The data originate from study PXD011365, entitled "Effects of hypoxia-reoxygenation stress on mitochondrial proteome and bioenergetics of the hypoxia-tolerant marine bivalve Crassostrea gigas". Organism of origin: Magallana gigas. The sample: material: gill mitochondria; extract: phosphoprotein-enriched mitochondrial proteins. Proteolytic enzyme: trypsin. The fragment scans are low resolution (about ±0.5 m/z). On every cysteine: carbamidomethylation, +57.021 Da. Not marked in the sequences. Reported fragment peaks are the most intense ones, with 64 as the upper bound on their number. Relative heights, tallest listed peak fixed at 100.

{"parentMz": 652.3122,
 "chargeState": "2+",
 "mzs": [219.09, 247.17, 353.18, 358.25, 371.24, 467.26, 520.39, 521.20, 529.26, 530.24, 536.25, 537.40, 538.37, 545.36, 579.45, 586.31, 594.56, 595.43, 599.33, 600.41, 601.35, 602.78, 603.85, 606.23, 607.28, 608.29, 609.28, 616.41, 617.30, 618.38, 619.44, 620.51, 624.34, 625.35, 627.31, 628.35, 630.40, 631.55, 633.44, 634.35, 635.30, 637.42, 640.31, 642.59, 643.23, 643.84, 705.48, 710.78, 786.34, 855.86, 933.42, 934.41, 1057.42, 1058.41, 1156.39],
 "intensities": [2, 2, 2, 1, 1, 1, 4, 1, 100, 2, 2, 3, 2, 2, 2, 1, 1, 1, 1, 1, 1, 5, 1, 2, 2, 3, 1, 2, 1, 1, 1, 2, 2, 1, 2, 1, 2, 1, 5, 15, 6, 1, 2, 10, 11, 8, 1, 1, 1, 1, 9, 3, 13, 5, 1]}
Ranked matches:
  FVPSSGSSASSYK, 90%
Formula: C57H86N14O21
Precursor mass error: +0.5 ppm
Cleavages seen: 1 of 12
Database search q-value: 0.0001
Residues whose order the peaks leave open: F1-V2, P3-K13
Explained peaks:
* 520.39 = y11-H2O^2
* 529.26 = y11^2
* 537.40 = y5-H2O
* 624.34 = y6-H2O
* 634.35 = a7
* 643.23 = p-H2O^2
* 1057.42 = y11
* 1058.41 = y11 M+1